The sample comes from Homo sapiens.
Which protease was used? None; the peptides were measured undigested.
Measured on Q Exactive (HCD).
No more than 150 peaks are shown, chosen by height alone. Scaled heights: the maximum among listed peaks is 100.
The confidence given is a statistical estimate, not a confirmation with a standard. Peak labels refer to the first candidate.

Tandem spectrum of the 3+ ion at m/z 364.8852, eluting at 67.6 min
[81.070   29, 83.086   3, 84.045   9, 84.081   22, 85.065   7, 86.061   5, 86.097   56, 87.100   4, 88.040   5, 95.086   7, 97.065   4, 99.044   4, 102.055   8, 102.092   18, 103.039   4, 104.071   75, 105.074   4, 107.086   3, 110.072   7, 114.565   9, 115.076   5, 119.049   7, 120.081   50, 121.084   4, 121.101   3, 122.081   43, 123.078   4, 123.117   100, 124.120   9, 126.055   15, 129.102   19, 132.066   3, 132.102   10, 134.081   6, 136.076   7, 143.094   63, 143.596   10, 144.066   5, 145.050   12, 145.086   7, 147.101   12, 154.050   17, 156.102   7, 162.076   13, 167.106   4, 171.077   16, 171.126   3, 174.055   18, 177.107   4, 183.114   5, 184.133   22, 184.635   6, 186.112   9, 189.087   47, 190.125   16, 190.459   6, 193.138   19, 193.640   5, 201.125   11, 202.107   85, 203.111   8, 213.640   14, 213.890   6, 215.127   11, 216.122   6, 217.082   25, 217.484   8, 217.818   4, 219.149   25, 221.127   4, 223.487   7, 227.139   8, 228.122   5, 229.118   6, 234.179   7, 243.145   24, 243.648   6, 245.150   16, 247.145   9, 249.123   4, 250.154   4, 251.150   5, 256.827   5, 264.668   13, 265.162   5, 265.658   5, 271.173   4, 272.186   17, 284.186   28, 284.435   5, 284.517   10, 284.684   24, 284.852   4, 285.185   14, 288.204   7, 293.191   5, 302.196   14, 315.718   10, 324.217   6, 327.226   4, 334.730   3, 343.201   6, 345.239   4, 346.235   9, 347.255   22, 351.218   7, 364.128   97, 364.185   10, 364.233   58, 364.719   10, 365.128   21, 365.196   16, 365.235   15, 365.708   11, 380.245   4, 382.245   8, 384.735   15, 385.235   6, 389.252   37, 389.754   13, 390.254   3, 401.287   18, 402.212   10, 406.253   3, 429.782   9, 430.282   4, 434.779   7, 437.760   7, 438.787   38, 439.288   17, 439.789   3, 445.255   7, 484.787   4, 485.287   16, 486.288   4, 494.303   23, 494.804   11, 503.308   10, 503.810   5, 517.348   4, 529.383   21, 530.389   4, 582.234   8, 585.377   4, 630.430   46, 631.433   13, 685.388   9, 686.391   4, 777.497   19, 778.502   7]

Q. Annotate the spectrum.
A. 132.102 -> y1 +L | 288.204 -> y2 +R | 401.287 -> y3 +I | 529.383 -> y4 +K | 630.430 -> y5 +T | 315.718 -> y5^2 | 777.497 -> y6 +F | 389.252 -> y6^2 | 438.787 -> y7^2 +V | 503.308 -> y8^2 +E | 217.082 -> b2 +SE | 271.173 -> y2-NH3 | 380.245 -> y6-H2O^2 | 429.782 -> y7-H2O^2 | 494.303 -> y8-H2O^2 | 189.087 -> a2 | 84.045 -> E-H2O immonium | 84.081 -> K-NH3 immonium | 86.097 -> L/I immonium | 102.055 -> E immonium | 120.081 -> F immonium | 87.100 -> L/I immonium 13C | 121.084 -> F immonium 13C | 389.754 -> y6^2 13C | 390.254 -> y6^2 13C2 | 430.282 -> y7-H2O^2 13C | 439.288 -> y7^2 13C | 439.789 -> y7^2 13C2 | 494.804 -> y8-H2O^2 13C | 503.810 -> y8^2 13C | 530.389 -> y4 13C | 631.433 -> y5 13C | 778.502 -> y6 13C

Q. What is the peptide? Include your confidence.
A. SEVFTKIRL
P(correct): 99%

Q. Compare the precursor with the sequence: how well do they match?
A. Theory gives m/z 364.8852; the error is then -0.1 ppm.